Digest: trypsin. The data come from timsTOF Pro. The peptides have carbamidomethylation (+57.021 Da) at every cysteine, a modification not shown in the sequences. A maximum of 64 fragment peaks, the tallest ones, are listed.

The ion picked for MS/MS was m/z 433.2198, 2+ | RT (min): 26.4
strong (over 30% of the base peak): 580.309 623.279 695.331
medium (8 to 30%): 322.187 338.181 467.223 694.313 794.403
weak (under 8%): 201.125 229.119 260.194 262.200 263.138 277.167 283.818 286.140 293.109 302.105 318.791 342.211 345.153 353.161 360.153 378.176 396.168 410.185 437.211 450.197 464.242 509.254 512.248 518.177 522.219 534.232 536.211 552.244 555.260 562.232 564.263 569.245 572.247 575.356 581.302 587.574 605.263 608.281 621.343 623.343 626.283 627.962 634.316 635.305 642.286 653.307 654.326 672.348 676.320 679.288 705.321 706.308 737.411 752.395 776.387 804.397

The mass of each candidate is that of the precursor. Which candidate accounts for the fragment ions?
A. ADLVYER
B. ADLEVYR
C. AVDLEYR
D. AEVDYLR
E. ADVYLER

Choice C (AVDLEYR).

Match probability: 0.99
Ion assignments: 338.181 -> y2 +YR | 467.223 -> y3 +E | 580.309 -> y4 +L | 695.331 -> y5 +D | 794.403 -> y6 +V | 286.140 -> b3 +AVD | 450.197 -> y3-NH3 | 776.387 -> y6-H2O | 201.125 -> internal-DL-CO | 229.119 -> internal-DL